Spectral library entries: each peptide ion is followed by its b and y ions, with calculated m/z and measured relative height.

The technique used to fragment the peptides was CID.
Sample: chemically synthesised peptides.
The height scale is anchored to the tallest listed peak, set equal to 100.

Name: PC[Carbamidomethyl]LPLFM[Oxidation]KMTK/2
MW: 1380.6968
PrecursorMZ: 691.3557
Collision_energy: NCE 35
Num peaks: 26
248.160 2 y2
258.091 26 b2
327.669 1 y5^2+
371.175 28 b3
379.201 3 y3
401.204 1 y6^2+
457.746 1 y7^2+
468.228 2 b4
502.259 1 b8^2+
506.272 3 y8^2+
507.296 3 y4
562.814 4 y9^2+
581.312 4 b5
618.303 5 b10^2+
642.829 11 y10^2+
654.331 9 y5
728.380 5 b6
801.400 9 y6
875.415 2 b7
914.484 4 y7
1003.510 4 b8
1011.537 100 y8
1124.621 22 y9
1134.551 4 b9
1235.599 4 b10
1284.651 2 y10

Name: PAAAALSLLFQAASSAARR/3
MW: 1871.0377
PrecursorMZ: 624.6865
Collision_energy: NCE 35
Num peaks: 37
175.119 1 y1
237.151 1 y4^2+
240.134 5 b3
311.171 4 b4
324.183 1 y6^2+
331.220 1 y2
359.701 1 y7^2+
382.208 5 b5
395.220 1 y8^2+
402.257 1 y3
459.249 2 y9^2+
473.294 1 y4
495.293 5 b6
532.783 3 y10^2+
560.326 1 y5
582.325 4 b7
589.325 9 y11^2+
645.867 10 y12^2+
647.358 2 y6
689.383 30 y13^2+
695.409 1 b8
718.395 1 y7
745.926 38 y14^2+
781.444 40 y15^2+
789.433 1 y8
808.493 2 b9
816.963 33 y16^2+
849.470 1 b18^2+
852.481 100 y17^2+
888.000 31 y18^2+
917.491 1 y9
955.561 1 b10
1064.560 1 y10
1083.620 1 b11
1225.694 1 b13
1312.726 1 b14
1541.832 1 b17

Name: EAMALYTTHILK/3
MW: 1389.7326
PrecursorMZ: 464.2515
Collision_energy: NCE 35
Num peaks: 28
130.602 1 y2^2+
147.113 1 y1
187.144 1 y3^2+
201.087 1 b2
255.674 1 y4^2+
260.197 1 y2
306.197 1 y5^2+
332.127 1 b3
356.721 18 y6^2+
373.281 1 y3
403.165 1 b4
438.253 100 y7^2+
494.795 31 y8^2+
509.737 1 b9^2+
510.340 1 y4
516.249 1 b5
530.313 20 y9^2+
566.279 1 b10^2+
595.834 8 y10^2+
611.388 1 y5
622.821 1 b11^2+
631.352 1 y11^2+
679.312 1 b6
712.435 1 y6
780.360 1 b7
875.499 1 y7
1018.466 1 b9
1131.550 1 b10

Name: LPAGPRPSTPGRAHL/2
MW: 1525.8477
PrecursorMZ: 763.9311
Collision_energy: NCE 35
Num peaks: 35
269.161 2 y2
282.181 1 b3
339.203 1 b4
340.198 2 y3
376.214 1 y7^2+
388.724 2 b8^2+
436.255 1 b5
439.248 1 b9^2+
468.257 1 y9^2+
487.775 1 b10^2+
496.299 1 y4
516.285 1 b11^2+
546.307 2 y10^2+
553.320 1 y5
592.357 9 b6
594.336 25 b12^2+
594.833 25 y11^2+
623.344 11 y12^2+
629.854 10 b13^2+
650.373 14 y6
658.863 6 y13^2+
689.409 19 b7
698.384 100 b14^2+
707.389 71 y14^2+
751.421 3 y7
776.441 1 b8
838.453 1 y8
877.489 7 b9
935.506 27 y9
974.542 1 b10
1031.563 3 b11
1091.607 1 y10
1187.664 3 b12
1188.660 1 y11
1258.702 1 b13

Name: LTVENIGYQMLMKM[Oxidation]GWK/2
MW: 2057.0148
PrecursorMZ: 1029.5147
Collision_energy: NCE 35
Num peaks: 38
314.207 1 b3
333.192 2 y2
390.214 10 y3
443.250 7 b4
537.249 18 y4
557.293 8 b5
665.344 18 y5
666.319 8 y10^2+
670.377 14 b6
694.830 8 y11^2+
727.398 5 b7
751.372 4 y12^2+
761.394 6 b13^2+
796.384 25 y6
808.393 27 y13^2+
863.422 11 b15^2+
872.915 22 y14^2+
890.462 26 b8
909.469 19 y7
922.449 34 y15^2+
956.462 10 b16^2+
972.973 18 y16^2+
1018.520 5 b9
1040.509 9 y8
1149.561 6 b10
1168.568 15 y9
1262.645 10 b11
1331.631 26 y10
1388.652 100 y11
1393.685 10 b12
1501.736 18 y12
1521.780 6 b13
1615.779 11 y13
1668.816 6 b14
1725.837 3 b15
1744.822 4 y14
1843.890 1 y15
1911.917 6 b16

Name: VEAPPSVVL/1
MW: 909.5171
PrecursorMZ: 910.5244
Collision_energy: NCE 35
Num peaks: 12
300.155 1 b3
330.239 1 y3
397.208 1 b4
417.271 1 y4
494.261 1 b5
514.324 2 y5
581.293 3 b6
611.376 100 y6
680.361 77 b7
682.413 44 y7
779.430 54 b8
811.456 1 y8

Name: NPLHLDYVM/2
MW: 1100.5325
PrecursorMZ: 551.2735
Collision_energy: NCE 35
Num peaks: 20
150.058 1 y1
212.103 1 b2
249.127 11 y2
288.169 1 b5^2+
325.187 1 b3
345.682 1 b6^2+
389.184 1 y6^2+
412.190 5 y3
427.214 15 b7^2+
476.748 79 b8^2+
494.252 12 y8^2+
527.217 4 y4
575.330 9 b5
640.301 1 y5
690.357 9 b6
777.360 1 y6
853.420 43 b7
890.444 1 y7
952.489 100 b8
987.497 1 y8